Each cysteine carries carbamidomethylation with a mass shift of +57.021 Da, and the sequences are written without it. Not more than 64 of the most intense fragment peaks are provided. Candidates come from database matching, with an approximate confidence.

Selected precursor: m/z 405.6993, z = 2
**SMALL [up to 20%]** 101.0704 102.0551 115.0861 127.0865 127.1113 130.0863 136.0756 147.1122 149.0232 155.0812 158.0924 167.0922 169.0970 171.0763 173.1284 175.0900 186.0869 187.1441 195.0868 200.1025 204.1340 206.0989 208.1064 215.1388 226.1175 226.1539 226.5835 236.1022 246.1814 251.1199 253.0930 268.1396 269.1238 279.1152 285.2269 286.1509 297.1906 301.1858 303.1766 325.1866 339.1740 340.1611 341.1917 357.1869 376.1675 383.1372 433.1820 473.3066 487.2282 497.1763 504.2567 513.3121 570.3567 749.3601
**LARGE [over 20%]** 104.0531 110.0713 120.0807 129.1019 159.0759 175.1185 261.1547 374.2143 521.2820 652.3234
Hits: {"SAMFAQR": "firm"}
Molecular formula: C34H55N11O10S
Calculated mass: 809.3854 Da
Precursor mass error: -1.7 ppm
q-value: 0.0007
Observed mass: 809.384 Da
Order not shown by the fragments: S1-A2
Fragment matches:
* 101.07 = imm(Q)
* 104.05 = imm(M)
* 120.08 = imm(F)
* 158.09 = y1-NH3
* 159.08 = b2
* 175.12 = y1
* 200.10 = int. AQ
* 251.12 = int. MF-CO
* 279.12 = int. MF
* 286.15 = y2-NH3
* 303.18 = y2
* 357.19 = y3-NH3
* 374.21 = y3
* 504.26 = y4-NH3
* 521.28 = y4
* 652.32 = y5

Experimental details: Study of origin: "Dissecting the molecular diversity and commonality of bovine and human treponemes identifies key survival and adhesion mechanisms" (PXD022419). Cell pellets lysed in SDS/DTT with heating and sonication, FASP digestion with trypsin, desalted; nanoLC on a 50 cm C18 column with a 90 min gradient; Q Exactive data-dependent top-10 HCD. Peptides were produced with trypsin as the protease. Spectra were acquired on Q Exactive.